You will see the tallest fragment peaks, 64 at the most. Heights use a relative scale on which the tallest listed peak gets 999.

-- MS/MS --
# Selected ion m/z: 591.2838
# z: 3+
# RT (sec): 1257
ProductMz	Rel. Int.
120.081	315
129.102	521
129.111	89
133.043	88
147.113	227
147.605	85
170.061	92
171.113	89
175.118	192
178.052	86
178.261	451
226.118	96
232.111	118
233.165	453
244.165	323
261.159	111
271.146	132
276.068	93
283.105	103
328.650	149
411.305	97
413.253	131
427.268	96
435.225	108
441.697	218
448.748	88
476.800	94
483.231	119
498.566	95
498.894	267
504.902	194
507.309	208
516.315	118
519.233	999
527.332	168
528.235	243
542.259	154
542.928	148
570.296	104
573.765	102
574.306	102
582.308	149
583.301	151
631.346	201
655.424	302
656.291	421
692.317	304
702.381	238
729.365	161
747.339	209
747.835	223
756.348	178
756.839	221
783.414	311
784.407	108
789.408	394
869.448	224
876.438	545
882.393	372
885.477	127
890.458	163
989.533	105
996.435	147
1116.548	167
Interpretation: FLQC(cam)VKNPEHPSC(cam)R
How sure: 0.99
Chemical formula: C75H118N24O22S2; Calculated mass: 1770.8294 Da; Precursor mass error: +0.1 ppm; Intensity explained: 37%; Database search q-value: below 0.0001; Protein: ADP-ribosyl cyclase/cyclic ADP-ribose hydrolase 1 (Cd38, P56528); Protein positions: 288-301; Protein's organism: Mus musculus; Order not shown by the fragments: C4-K6, P8-E9, P11-C13
Annotation: 120.081: imm F; 133.043: imm C(cam); 175.118: y1; 233.165: a2; 261.159: b2; 328.650: y5(2+); 441.697: y7(2+); 519.233: y4; 542.259: y13(3+); 656.291: y5; 692.317: y11(2+); 747.339: y12-18(2+); 747.835: y12-17(2+); 756.348: y12(2+); 882.393: y7; 890.458: b7; 996.435: y8; 1116.548: b9

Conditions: Species: Mus musculus. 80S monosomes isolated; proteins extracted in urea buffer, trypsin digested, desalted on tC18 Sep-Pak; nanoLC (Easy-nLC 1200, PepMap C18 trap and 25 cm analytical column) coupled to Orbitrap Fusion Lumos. Experimental condition: material: kidney; time: adult; extract: 80S ribosome (monosome) proteins. The sample was digested using trypsin. Fragmentation was carried out by HCD, with Orbitrap Fusion Lumos as the instrument.